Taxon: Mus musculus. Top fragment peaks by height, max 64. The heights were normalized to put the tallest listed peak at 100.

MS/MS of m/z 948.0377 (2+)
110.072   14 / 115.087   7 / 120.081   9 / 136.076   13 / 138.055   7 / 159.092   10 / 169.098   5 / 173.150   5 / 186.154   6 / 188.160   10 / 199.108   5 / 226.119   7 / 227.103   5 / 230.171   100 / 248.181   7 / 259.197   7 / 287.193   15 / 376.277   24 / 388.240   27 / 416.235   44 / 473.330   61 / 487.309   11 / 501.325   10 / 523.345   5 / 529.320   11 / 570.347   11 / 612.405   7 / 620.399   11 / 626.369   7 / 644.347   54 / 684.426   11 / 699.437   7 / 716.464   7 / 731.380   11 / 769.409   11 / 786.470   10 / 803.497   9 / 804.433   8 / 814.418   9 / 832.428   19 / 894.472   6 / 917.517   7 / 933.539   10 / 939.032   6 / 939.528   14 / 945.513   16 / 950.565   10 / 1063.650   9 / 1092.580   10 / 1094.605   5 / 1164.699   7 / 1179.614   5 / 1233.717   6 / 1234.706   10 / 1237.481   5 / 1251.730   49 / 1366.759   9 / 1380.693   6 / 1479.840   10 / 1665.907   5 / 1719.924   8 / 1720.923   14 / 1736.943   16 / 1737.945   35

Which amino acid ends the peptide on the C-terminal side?
Residue: lysine (K).

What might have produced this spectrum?
(+229.16)-GELN(+0.98)STLFSSRPK(+229.16) - 99%

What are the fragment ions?
y1 (376.277), y2 (473.330), y4 (716.464), y5 (803.497), y6 (950.565), y7 (1063.650), y8 (1164.699), y9 (1251.730), y9^2 (626.369), y10 (1366.759), y11 (1479.840), b1 (287.193), b2 (416.235), b3 (529.320), b4 (644.347), b5 (731.380), b6 (832.428), b7 (945.513), b8 (1092.580), b9 (1179.614), y3-NH3 (612.405), y4-NH3 (699.437), y5-NH3 (786.470), y6-NH3 (933.539), y9-H2O (1233.717), y9-NH3 (1234.706), b6-H2O (814.418), a1 (259.197), a2 (388.240), a3 (501.325), a6 (804.433), a7 (917.517), parent-H2O^2 (939.032), parent-NH3^2 (939.528), F immonium (120.081), tag ion (230.171)